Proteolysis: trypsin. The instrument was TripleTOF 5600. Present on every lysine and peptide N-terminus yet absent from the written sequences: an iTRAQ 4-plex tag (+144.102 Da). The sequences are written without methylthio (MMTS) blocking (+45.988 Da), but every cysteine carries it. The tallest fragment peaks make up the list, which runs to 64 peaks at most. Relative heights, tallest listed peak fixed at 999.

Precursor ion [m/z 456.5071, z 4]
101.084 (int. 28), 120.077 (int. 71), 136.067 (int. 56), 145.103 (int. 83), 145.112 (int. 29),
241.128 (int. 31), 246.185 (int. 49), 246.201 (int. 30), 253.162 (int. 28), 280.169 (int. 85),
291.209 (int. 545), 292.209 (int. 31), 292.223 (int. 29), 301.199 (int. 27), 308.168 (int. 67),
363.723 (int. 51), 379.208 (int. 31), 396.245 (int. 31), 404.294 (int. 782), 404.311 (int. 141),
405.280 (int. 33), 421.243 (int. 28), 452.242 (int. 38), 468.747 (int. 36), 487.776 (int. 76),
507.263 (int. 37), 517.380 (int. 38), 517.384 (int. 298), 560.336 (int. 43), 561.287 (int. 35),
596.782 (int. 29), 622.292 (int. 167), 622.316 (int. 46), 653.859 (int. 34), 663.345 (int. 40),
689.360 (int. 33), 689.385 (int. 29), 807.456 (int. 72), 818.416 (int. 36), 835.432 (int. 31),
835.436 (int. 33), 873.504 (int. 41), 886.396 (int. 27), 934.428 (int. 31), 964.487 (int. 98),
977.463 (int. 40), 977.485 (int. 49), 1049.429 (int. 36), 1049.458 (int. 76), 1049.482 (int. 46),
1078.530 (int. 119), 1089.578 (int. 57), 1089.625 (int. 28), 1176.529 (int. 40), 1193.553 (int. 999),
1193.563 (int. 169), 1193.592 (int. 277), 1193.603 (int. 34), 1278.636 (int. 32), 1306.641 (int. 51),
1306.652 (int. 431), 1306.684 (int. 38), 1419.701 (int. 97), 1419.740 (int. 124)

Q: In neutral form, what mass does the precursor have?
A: With 1.00728 as the proton mass, (m/z − 1.00728) × 4 = 1821.999 Da.

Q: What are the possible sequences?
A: YIREEENDLLIK
Confidence in the match: confident, 99%

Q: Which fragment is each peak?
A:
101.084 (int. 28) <unknown>, 120.077 (int. 71) <unknown>, 136.067 (int. 56) <unknown>, 145.103 (int. 83) <unknown>, 145.112 (int. 29) <unknown>,
241.128 (int. 31) <unknown>, 246.185 (int. 49) <unknown>, 246.201 (int. 30) <unknown>, 253.162 (int. 28) <unknown>, 280.169 (int. 85) <unknown>,
291.209 (int. 545) <unknown>, 292.209 (int. 31) <unknown>, 292.223 (int. 29) <unknown>, 301.199 (int. 27) <unknown>, 308.168 (int. 67) <b1+>,
363.723 (int. 51) <unknown>, 379.208 (int. 31) <unknown>, 396.245 (int. 31) <unknown>, 404.294 (int. 782) <y2+>, 404.311 (int. 141) <unknown>,
405.280 (int. 33) <unknown>, 421.243 (int. 28) <unknown>, 452.242 (int. 38) <unknown>, 468.747 (int. 36) <unknown>, 487.776 (int. 76) <unknown>,
507.263 (int. 37) <unknown>, 517.380 (int. 38) <unknown>, 517.384 (int. 298) <y3+>, 560.336 (int. 43) <b3-NH3+>, 561.287 (int. 35) <unknown>,
596.782 (int. 29) <unknown>, 622.292 (int. 167) <unknown>, 622.316 (int. 46) <unknown>, 653.859 (int. 34) <unknown>, 663.345 (int. 40) <unknown>,
689.360 (int. 33) <unknown>, 689.385 (int. 29) <b4-NH3+>, 807.456 (int. 72) <unknown>, 818.416 (int. 36) <b5-NH3+>, 835.432 (int. 31) <unknown>,
835.436 (int. 33) <b5+>, 873.504 (int. 41) <unknown>, 886.396 (int. 27) <unknown>, 934.428 (int. 31) <unknown>, 964.487 (int. 98) <b6+>,
977.463 (int. 40) <unknown>, 977.485 (int. 49) <unknown>, 1049.429 (int. 36) <unknown>, 1049.458 (int. 76) <unknown>, 1049.482 (int. 46) <unknown>,
1078.530 (int. 119) <b7+>, 1089.578 (int. 57) <unknown>, 1089.625 (int. 28) <unknown>, 1176.529 (int. 40) <b8-NH3+>, 1193.553 (int. 999) <b8+>,
1193.563 (int. 169) <unknown>, 1193.592 (int. 277) <unknown>, 1193.603 (int. 34) <unknown>, 1278.636 (int. 32) <unknown>, 1306.641 (int. 51) <b9+>,
1306.652 (int. 431) <unknown>, 1306.684 (int. 38) <unknown>, 1419.701 (int. 97) <unknown>, 1419.740 (int. 124) <b10+>

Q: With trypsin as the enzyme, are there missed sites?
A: Missed cleavages: 1; C-terminal to R3.

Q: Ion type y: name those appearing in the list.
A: y2 and y3.